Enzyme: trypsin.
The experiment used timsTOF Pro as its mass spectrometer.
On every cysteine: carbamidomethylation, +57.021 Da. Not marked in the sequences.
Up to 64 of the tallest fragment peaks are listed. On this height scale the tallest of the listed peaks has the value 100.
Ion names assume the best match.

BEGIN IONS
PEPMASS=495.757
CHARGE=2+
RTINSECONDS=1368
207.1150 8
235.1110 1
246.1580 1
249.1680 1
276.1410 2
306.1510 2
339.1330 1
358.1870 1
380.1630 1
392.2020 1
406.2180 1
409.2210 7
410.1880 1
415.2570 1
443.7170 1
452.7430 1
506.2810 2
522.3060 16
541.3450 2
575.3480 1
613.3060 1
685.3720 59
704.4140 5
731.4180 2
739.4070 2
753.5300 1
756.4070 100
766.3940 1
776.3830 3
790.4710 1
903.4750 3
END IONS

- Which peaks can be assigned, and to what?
  207.1150 a2 | 235.1110 b2 | 246.1580 y2 | 409.2210 y3 | 522.3060 y4 | 685.3720 y5 | 756.4070 y6 | 903.4750 y7

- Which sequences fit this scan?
  SFAYIYAR
Confidence: almost certain

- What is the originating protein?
  3-isopropylmalate dehydratase large subunit (L914_19813, W2K3B6), residues 599 to 606 (not unique: other genes encoding it, 2).